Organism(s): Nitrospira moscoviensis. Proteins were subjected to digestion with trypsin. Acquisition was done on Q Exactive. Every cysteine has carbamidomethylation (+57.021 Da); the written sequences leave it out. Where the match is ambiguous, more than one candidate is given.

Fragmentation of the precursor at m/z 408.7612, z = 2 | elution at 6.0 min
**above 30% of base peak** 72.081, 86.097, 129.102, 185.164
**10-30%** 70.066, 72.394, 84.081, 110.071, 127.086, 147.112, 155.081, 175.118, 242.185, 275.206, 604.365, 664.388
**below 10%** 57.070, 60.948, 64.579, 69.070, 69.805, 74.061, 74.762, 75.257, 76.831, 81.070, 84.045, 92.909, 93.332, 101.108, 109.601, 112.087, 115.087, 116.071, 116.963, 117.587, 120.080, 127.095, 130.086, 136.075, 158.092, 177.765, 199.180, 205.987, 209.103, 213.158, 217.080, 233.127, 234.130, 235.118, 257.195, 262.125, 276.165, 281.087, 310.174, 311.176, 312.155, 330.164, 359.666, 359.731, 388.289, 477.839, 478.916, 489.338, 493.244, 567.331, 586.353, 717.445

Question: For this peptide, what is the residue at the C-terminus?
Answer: Lysine, written K.

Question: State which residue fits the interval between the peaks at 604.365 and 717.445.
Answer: The residue matching the gap of 113.080 is leucine or isoleucine (L/I), residue mass 113.084.

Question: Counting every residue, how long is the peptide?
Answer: The peptide has 7 residues.

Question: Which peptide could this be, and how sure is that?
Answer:
1) VIDTLKK	0.99

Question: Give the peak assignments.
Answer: V immonium = 72.081 | T immonium = 74.061 | K-NH3 immonium = 84.081 | L/I immonium = 86.097 | K immonium = 101.108 | y1-H2O = 129.102 | y1-NH3 = 130.086 | y1 = 147.112 | a2 = 185.164 | b2 = 213.158 | int. DT = 217.080 | int. LK = 242.185 | y2-H2O = 257.195 | y2 = 275.206 | b3-H2O = 310.174 | int. IDT-H2O = 312.155 | int. IDT = 330.164 | y3 = 388.289 | y4 = 489.338 | y5-H2O = 586.353 | y5 = 604.365 | y6 = 717.445